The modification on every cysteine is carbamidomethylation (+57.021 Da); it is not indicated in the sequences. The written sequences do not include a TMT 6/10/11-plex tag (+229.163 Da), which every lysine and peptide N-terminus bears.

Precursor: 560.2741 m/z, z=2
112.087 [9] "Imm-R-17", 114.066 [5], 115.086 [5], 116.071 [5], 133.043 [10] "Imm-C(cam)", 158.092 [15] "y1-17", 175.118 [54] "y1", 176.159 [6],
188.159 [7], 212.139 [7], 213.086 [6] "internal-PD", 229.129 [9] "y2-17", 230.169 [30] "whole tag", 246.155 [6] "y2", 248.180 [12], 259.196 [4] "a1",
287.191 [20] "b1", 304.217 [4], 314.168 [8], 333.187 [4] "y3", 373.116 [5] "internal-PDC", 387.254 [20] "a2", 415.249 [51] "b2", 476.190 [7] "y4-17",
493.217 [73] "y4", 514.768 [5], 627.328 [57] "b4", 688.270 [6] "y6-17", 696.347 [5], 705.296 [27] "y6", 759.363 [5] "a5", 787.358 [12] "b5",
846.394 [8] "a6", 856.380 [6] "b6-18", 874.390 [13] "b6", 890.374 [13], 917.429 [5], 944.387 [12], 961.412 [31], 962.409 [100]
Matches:
  GQPDCSAR (almost certain, 99%)
Calculated mass: 1118.5341 Da
Precursor mass error: -0.4 ppm
Matched intensity: 67%
Bonds covered: 6 of 7
Source protein: Thyroglobulin type-1 domain-containing protein (NEMVEDRAFT_v1g107313, A7S7C3)
Protein positions: 42-49
Organism: Nematostella vectensis
Observed mass: 1118.534 Da
Residues the ladder does not order: P3-D4

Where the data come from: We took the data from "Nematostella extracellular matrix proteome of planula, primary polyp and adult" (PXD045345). Taxon: Nematostella vectensis. Sample details: material: decellularized mesoglea (extracellular matrix). Digestion enzyme: trypsin. Mass spectrometer: Q Exactive.